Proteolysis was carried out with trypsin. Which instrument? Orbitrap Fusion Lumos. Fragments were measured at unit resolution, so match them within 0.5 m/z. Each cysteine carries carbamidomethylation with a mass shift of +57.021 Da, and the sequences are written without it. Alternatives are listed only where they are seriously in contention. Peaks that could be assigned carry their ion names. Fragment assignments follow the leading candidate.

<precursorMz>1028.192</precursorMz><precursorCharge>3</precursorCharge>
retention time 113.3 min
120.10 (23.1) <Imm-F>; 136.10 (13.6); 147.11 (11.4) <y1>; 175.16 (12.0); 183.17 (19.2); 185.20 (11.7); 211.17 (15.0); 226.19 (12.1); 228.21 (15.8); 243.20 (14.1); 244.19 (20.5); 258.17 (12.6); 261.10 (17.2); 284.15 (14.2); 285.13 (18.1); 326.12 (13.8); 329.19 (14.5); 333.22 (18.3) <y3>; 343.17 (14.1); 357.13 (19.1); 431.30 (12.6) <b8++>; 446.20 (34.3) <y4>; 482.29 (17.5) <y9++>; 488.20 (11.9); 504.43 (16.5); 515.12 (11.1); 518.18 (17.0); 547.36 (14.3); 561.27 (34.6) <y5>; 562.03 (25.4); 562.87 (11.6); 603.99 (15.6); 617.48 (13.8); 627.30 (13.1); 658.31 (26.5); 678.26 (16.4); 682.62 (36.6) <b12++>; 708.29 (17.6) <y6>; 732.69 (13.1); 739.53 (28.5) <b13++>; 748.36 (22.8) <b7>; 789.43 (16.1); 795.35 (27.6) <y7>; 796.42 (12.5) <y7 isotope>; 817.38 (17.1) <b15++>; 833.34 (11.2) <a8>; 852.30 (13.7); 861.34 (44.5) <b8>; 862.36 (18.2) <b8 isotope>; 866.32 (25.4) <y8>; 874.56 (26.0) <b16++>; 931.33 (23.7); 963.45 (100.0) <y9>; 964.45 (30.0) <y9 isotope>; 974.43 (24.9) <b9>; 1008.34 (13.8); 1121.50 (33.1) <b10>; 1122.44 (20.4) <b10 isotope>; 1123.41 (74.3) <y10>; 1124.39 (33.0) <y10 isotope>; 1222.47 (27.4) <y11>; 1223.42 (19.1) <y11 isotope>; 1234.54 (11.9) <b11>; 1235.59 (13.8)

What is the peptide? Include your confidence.
LPLDDHGILFIENVGNLVCPASFDLGEK
Match probability: 99%

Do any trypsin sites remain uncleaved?
The peptide contains none.

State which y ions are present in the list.
y1, y3, y4, y5, y6, y7, y8, y9, y10 and y11.

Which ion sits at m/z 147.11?
What appears at m/z 147.11 is y1, namely the last residue (K), charge 1+.

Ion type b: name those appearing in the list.
b7, b8, b9, b10, b11, b12, b13, b15 and b16.